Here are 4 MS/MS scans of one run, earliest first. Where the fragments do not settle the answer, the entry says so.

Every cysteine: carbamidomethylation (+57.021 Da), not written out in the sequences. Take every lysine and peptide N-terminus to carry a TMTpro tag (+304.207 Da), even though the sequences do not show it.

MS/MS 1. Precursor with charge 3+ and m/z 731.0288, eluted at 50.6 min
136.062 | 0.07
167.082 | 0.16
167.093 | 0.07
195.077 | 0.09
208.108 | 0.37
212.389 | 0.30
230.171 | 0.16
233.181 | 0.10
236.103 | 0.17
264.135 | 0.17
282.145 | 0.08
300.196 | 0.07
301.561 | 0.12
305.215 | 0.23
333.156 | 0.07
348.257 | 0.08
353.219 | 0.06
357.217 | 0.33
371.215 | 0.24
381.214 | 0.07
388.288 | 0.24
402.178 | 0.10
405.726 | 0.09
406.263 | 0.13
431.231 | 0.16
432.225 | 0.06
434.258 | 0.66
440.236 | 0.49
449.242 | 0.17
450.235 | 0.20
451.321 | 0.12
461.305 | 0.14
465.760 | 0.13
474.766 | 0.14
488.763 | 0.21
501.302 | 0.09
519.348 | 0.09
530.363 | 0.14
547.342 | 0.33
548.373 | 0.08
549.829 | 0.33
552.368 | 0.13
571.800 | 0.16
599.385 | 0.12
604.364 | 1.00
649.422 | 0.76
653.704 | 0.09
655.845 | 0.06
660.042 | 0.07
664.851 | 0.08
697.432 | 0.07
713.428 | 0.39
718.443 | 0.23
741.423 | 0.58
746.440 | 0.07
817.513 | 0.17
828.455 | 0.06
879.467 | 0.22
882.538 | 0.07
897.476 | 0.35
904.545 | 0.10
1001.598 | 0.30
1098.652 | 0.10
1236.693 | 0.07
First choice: EIGHSS(+79.97)PPSVS(+79.97)PKT
Estimated confidence: very likely
Other candidates: EIGHS(+79.97)SPPSVS(+79.97)PKT (long shot)
These differ only in where the modification sits.
Explained intensity: 57%
Bonds covered: 7 of 13
Taxon: Mus musculus
Neutral mass: 2190.065 Da
Marked peaks for the first candidate:
136.062 | 0.07 = ?
167.082 | 0.16 = ?
167.093 | 0.07 = ?
195.077 | 0.09 = ?
208.108 | 0.37 = ?
212.389 | 0.30 = ?
230.171 | 0.16 = ?
233.181 | 0.10 = ?
236.103 | 0.17 = ?
264.135 | 0.17 = int(PPS-H2O)
282.145 | 0.08 = int(PPS)
300.196 | 0.07 = ?
301.561 | 0.12 = ?
305.215 | 0.23 = whole tag
333.156 | 0.07 = ?
348.257 | 0.08 = ?
353.219 | 0.06 = ?
357.217 | 0.33 = ?
371.215 | 0.24 = b4++
381.214 | 0.07 = int(PPSV)
388.288 | 0.24 = ?
402.178 | 0.10 = ?
405.726 | 0.09 = b5-H2O++
406.263 | 0.13 = a1
431.231 | 0.16 = ?
432.225 | 0.06 = ?
434.258 | 0.66 = b1
440.236 | 0.49 = ?
449.242 | 0.17 = b6-H3PO4++
450.235 | 0.20 = ?
451.321 | 0.12 = ?
461.305 | 0.14 = ?
465.760 | 0.13 = ?
474.766 | 0.14 = ?
488.763 | 0.21 = ?
501.302 | 0.09 = y7-H3PO4++
519.348 | 0.09 = a2
530.363 | 0.14 = int(PK)
547.342 | 0.33 = b2
548.373 | 0.08 = ?
549.829 | 0.33 = y8-H3PO4++
552.368 | 0.13 = y2
571.800 | 0.16 = ?
599.385 | 0.12 = ?
604.364 | 1.00 = b3
649.422 | 0.76 = y3
653.704 | 0.09 = ?
655.845 | 0.06 = ?
660.042 | 0.07 = ?
664.851 | 0.08 = ?
697.432 | 0.07 = ?
713.428 | 0.39 = a4
718.443 | 0.23 = y4-H3PO4
741.423 | 0.58 = b4
746.440 | 0.07 = ?
817.513 | 0.17 = y5-H3PO4
828.455 | 0.06 = b5
879.467 | 0.22 = ?
882.538 | 0.07 = ?
897.476 | 0.35 = b6-H3PO4
904.545 | 0.10 = y6-H3PO4
1001.598 | 0.30 = y7-H3PO4
1098.652 | 0.10 = y8-H3PO4
1236.693 | 0.07 = ?

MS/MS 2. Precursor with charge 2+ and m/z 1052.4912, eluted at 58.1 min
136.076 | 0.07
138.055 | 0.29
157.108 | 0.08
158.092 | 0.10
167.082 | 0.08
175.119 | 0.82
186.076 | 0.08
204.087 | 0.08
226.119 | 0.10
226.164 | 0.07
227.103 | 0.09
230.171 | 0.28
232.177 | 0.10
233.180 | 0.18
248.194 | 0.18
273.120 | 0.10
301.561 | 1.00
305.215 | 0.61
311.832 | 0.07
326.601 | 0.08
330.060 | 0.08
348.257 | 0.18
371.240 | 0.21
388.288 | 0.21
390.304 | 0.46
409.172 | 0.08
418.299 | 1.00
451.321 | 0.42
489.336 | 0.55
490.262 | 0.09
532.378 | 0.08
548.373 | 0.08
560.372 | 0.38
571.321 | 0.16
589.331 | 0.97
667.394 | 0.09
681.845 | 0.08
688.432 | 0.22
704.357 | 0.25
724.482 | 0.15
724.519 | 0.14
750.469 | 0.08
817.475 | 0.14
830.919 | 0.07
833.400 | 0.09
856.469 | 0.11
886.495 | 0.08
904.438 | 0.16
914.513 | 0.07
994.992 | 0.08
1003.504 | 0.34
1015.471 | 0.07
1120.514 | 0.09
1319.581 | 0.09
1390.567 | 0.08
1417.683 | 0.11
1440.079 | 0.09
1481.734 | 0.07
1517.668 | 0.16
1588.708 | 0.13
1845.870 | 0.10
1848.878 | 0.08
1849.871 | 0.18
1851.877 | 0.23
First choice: LAAQES(+79.97)SEAEDVTVDR
Estimated confidence: very likely
Other candidates: none found
Explained intensity: 55%
Bonds covered: 12 of 15
Taxon: Mus musculus
Neutral mass: 2102.968 Da
Marked peaks:
136.076 | 0.07 = ?
138.055 | 0.29 = ?
157.108 | 0.08 = y1-H2O
158.092 | 0.10 = y1-NH3
167.082 | 0.08 = ?
175.119 | 0.82 = y1
186.076 | 0.08 = ?
204.087 | 0.08 = ?
226.119 | 0.10 = ?
226.164 | 0.07 = ?
227.103 | 0.09 = ?
230.171 | 0.28 = ?
232.177 | 0.10 = ?
233.180 | 0.18 = ?
248.194 | 0.18 = ?
273.120 | 0.10 = y2-NH3
301.561 | 1.00 = ?
305.215 | 0.61 = whole tag
311.832 | 0.07 = ?
326.601 | 0.08 = ?
330.060 | 0.08 = ?
348.257 | 0.18 = ?
371.240 | 0.21 = ?
388.288 | 0.21 = ?
390.304 | 0.46 = a1
409.172 | 0.08 = ?
418.299 | 1.00 = b1
451.321 | 0.42 = ?
489.336 | 0.55 = b2
490.262 | 0.09 = y4
532.378 | 0.08 = a3
548.373 | 0.08 = ?
560.372 | 0.38 = b3
571.321 | 0.16 = y5-H2O
589.331 | 0.97 = y5
667.394 | 0.09 = ?
681.845 | 0.08 = ?
688.432 | 0.22 = b4
704.357 | 0.25 = y6
724.482 | 0.15 = ?
724.519 | 0.14 = ?
750.469 | 0.08 = ?
817.475 | 0.14 = b5
830.919 | 0.07 = ?
833.400 | 0.09 = y7
856.469 | 0.11 = ?
886.495 | 0.08 = b6-H3PO4
904.438 | 0.16 = y8
914.513 | 0.07 = ?
994.992 | 0.08 = ?
1003.504 | 0.34 = p-H3PO4++
1015.471 | 0.07 = y9-H2O
1120.514 | 0.09 = y10
1319.581 | 0.09 = ?
1390.567 | 0.08 = ?
1417.683 | 0.11 = b11-H3PO4
1440.079 | 0.09 = ?
1481.734 | 0.07 = ?
1517.668 | 0.16 = y14-H3PO4
1588.708 | 0.13 = y15-H3PO4
1845.870 | 0.10 = ?
1848.878 | 0.08 = ?
1849.871 | 0.18 = ?
1851.877 | 0.23 = ?

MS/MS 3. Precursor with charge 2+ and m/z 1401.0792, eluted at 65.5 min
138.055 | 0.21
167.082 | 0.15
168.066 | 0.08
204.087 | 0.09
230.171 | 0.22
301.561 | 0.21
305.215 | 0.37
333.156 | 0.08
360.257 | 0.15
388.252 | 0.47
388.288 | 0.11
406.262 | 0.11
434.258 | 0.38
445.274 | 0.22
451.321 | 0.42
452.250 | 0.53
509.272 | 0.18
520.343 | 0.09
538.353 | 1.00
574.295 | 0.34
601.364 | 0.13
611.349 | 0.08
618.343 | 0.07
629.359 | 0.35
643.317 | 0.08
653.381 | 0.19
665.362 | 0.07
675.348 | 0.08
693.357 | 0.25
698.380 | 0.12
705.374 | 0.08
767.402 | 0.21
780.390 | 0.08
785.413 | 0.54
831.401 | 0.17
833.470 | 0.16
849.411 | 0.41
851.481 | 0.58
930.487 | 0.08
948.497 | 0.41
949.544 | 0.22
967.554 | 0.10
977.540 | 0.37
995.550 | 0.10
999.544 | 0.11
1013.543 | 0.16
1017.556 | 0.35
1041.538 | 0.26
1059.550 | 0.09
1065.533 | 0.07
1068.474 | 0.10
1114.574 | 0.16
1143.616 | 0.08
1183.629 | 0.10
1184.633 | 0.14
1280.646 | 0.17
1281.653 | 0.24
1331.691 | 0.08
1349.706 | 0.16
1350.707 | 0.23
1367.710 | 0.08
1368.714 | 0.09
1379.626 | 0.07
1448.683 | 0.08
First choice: EPSSPGT(+79.97)DDVFTPGSSDS(+79.97)PSSQR
Estimated confidence: long shot
Other candidates: EPSS(+79.97)PGTDDVFTPGSSDS(+79.97)PSSQR (long shot); EPSSPGTDDVFT(+79.97)PGSSDS(+79.97)PSSQR (long shot)
These differ only in where the modification sits.
Neutral mass: 2800.144 Da
Marked peaks for the first candidate:
138.055 | 0.21 = ?
167.082 | 0.15 = ?
168.066 | 0.08 = ?
204.087 | 0.09 = ?
230.171 | 0.22 = ?
301.561 | 0.21 = ?
305.215 | 0.37 = whole tag
333.156 | 0.08 = ?
360.257 | 0.15 = ?
388.252 | 0.47 = ?
388.288 | 0.11 = ?
406.262 | 0.11 = a1
434.258 | 0.38 = b1
445.274 | 0.22 = ?
451.321 | 0.42 = ?
452.250 | 0.53 = ?
509.272 | 0.18 = ?
520.343 | 0.09 = ?
538.353 | 1.00 = ?
574.295 | 0.34 = y5
601.364 | 0.13 = ?
611.349 | 0.08 = ?
618.343 | 0.07 = b3
629.359 | 0.35 = ?
643.317 | 0.08 = y6-H3PO4
653.381 | 0.19 = ?
665.362 | 0.07 = ?
675.348 | 0.08 = ?
693.357 | 0.25 = ?
698.380 | 0.12 = ?
705.374 | 0.08 = b4
767.402 | 0.21 = ?
780.390 | 0.08 = ?
785.413 | 0.54 = ?
831.401 | 0.17 = ?
833.470 | 0.16 = ?
849.411 | 0.41 = ?
851.481 | 0.58 = ?
930.487 | 0.08 = ?
948.497 | 0.41 = ?
949.544 | 0.22 = ?
967.554 | 0.10 = ?
977.540 | 0.37 = ?
995.550 | 0.10 = ?
999.544 | 0.11 = ?
1013.543 | 0.16 = ?
1017.556 | 0.35 = ?
1041.538 | 0.26 = ?
1059.550 | 0.09 = ?
1065.533 | 0.07 = ?
1068.474 | 0.10 = ?
1114.574 | 0.16 = ?
1143.616 | 0.08 = ?
1183.629 | 0.10 = ?
1184.633 | 0.14 = ?
1280.646 | 0.17 = ?
1281.653 | 0.24 = ?
1331.691 | 0.08 = ?
1349.706 | 0.16 = ?
1350.707 | 0.23 = ?
1367.710 | 0.08 = ?
1368.714 | 0.09 = ?
1379.626 | 0.07 = ?
1448.683 | 0.08 = ?

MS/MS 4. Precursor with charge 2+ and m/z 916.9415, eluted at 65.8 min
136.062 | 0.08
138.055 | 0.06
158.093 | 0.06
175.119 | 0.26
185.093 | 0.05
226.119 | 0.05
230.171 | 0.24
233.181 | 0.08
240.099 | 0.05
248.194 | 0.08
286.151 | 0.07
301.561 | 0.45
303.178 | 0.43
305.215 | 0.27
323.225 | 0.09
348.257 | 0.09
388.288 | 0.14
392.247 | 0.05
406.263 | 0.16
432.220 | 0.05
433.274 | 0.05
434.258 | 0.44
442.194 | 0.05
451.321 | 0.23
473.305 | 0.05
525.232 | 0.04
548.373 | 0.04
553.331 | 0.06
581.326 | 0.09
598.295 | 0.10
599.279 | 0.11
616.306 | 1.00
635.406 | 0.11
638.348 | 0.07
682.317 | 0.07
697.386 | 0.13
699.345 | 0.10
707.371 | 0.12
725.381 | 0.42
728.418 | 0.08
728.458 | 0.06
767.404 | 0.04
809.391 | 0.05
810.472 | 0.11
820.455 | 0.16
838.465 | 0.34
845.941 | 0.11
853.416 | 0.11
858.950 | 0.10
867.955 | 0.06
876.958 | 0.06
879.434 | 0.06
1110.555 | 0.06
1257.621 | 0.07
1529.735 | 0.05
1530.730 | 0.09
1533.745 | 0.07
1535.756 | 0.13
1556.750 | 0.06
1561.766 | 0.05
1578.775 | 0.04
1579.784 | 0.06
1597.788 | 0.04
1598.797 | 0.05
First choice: EFGSLPTT(+79.97)PSEQR
Estimated confidence: very likely
Other candidates: none found
Explained intensity: 57%
Bonds covered: 9 of 12
Taxon: Mus musculus
Neutral mass: 1831.868 Da
Marked peaks:
136.062 | 0.08 = ?
138.055 | 0.06 = ?
158.093 | 0.06 = y1-NH3
175.119 | 0.26 = y1
185.093 | 0.05 = int(PS)
226.119 | 0.05 = ?
230.171 | 0.24 = ?
233.181 | 0.08 = ?
240.099 | 0.05 = ?
248.194 | 0.08 = ?
286.151 | 0.07 = y2-NH3
301.561 | 0.45 = ?
303.178 | 0.43 = y2
305.215 | 0.27 = whole tag
323.225 | 0.09 = ?
348.257 | 0.09 = ?
388.288 | 0.14 = ?
392.247 | 0.05 = ?
406.263 | 0.16 = a1
432.220 | 0.05 = y3
433.274 | 0.05 = ?
434.258 | 0.44 = b1
442.194 | 0.05 = int(PSEQ)
451.321 | 0.23 = ?
473.305 | 0.05 = ?
525.232 | 0.04 = ?
548.373 | 0.04 = ?
553.331 | 0.06 = a2
581.326 | 0.09 = b2
598.295 | 0.10 = y5-H2O
599.279 | 0.11 = y5-NH3
616.306 | 1.00 = y5
635.406 | 0.11 = ?
638.348 | 0.07 = b3
682.317 | 0.07 = ?
697.386 | 0.13 = a4
699.345 | 0.10 = y6-H3PO4
707.371 | 0.12 = b4-H2O
725.381 | 0.42 = b4
728.418 | 0.08 = ?
728.458 | 0.06 = ?
767.404 | 0.04 = ?
809.391 | 0.05 = ?
810.472 | 0.11 = a5
820.455 | 0.16 = b5-H2O
838.465 | 0.34 = b5
845.941 | 0.11 = ?
853.416 | 0.11 = ?
858.950 | 0.10 = ?
867.955 | 0.06 = p-H3PO4++
876.958 | 0.06 = ?
879.434 | 0.06 = ?
1110.555 | 0.06 = ?
1257.621 | 0.07 = ?
1529.735 | 0.05 = ?
1530.730 | 0.09 = ?
1533.745 | 0.07 = ?
1535.756 | 0.13 = ?
1556.750 | 0.06 = ?
1561.766 | 0.05 = ?
1578.775 | 0.04 = ?
1579.784 | 0.06 = ?
1597.788 | 0.04 = ?
1598.797 | 0.05 = ?

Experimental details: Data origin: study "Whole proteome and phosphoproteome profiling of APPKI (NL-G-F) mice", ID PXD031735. The analysed material came from Mus musculus. Brain proteome and phosphoproteome of APP knock-in (NL-G-F) mice were profiled with TMT labelling and compared with wild type controls to understand molecular changes in amyloid pathology. Sample details: material: brain. The enzyme used for digestion was trypsin. Spectra were recorded on Q Exactive HF using HCD fragmentation.